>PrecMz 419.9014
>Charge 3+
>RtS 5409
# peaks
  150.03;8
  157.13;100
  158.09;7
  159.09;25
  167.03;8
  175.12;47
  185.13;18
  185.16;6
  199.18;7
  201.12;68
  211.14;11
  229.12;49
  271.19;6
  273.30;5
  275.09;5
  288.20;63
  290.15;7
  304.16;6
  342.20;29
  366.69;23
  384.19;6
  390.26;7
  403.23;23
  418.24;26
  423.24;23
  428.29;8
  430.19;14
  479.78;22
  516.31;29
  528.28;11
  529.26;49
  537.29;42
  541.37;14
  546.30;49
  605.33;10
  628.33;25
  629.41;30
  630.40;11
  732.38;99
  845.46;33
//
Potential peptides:
1) ALDLLWQKDR [0.99]
Modifications: none | Theoretical neutral mass: 1256.6877 Da | Protein match: Uncharacterized protein (aq_199, O66578) | Protein positions: 284-293 | Protein's organism: Aquifex aeolicus | Precursor neutral mass: 1256.682 Da | Order not shown by the fragments: A1-L2
Labelled peaks: y1 (175.12), y2 (290.15), y3 (418.24), y4 (546.30), y5 (732.38), y5^2 (366.69), y6 (845.46), y6^2 (423.24), y7^2 (479.78), y8^2 (537.29), b2 (185.13), y1-NH3 (158.09), a2 (157.13), internal LD-CO (201.12), internal LD (229.12), internal LDL (342.20), internal DLLW (528.28), Imm-W (159.09)
Probably co-isolated: KGEDVVLLDIR, 3+, precursor 419.58. Ions: y2 (288.20), y3 (403.23), b4 (430.19), y4 (516.31), b5 (529.26), b6 (628.33)

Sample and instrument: The sample comes from Aquifex aeolicus. Conditions of this sample: strain: VF5; material: cells; medium: SME mineral medium with H2/CO2 and thiosulfate; time: late exponential phase; extract: soluble fraction. Proteins were subjected to digestion with trypsin. For these measurements the instrument was Q Exactive and fragmentation was done by HCD.